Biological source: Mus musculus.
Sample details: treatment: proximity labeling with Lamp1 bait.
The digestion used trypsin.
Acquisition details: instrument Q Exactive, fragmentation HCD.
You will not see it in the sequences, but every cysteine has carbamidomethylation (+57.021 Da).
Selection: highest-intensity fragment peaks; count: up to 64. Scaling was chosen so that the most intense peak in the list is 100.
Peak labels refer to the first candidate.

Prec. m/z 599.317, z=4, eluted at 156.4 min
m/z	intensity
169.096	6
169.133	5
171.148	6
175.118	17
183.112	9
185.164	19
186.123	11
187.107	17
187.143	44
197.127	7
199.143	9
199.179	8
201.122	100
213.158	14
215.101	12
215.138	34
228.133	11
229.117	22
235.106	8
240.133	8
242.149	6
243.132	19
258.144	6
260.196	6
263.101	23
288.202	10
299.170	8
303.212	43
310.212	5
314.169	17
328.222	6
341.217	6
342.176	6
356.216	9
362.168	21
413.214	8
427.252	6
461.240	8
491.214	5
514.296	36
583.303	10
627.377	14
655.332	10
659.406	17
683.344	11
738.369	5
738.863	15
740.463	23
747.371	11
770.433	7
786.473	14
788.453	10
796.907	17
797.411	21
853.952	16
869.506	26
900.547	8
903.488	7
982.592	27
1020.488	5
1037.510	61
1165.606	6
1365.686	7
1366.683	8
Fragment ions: {"a(2)": 201.122, "y(8)": 1037.510, "y(2)": 303.212, "b(2)": 229.117, "internal FDV": 362.168, "y(13)++ 13C": 797.411, "y(13)++": 796.907, "y(1)": 175.118, "internal DVV": 314.169, "y(12)-NH3++": 738.863, "y(12)++": 747.371, "y(11)++": 683.344, "y(9)++": 583.303, "y(11) 13C": 1366.683, "internal FDVV": 461.240, "internal VQA": 299.170, "y(11)": 1365.686, "internal DVVI": 427.252, "y(9)": 1165.606, "internal IVQ": 341.217, "b(4)": 491.214, "y(8)-NH3": 1020.488, "y(12)-H2O++": 738.369}
Possible peptides:
- DLFDVVIVQAEKPNFFNDKR (90%)
Theoretical neutral mass: 2393.2379 Da
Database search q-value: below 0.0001
Residues whose order the peaks leave open: D1-L2, F3-D4, V5-I7, A10-E11, P13-D18
Apparently also in the isolation window: TLLELIPELR (2+), giving b(2) 215.138, y(2) 288.202, b(3) 328.222, y(4) 514.296, y(5) 627.377, y(6) 740.463, y(7) 869.506, y(8) 982.592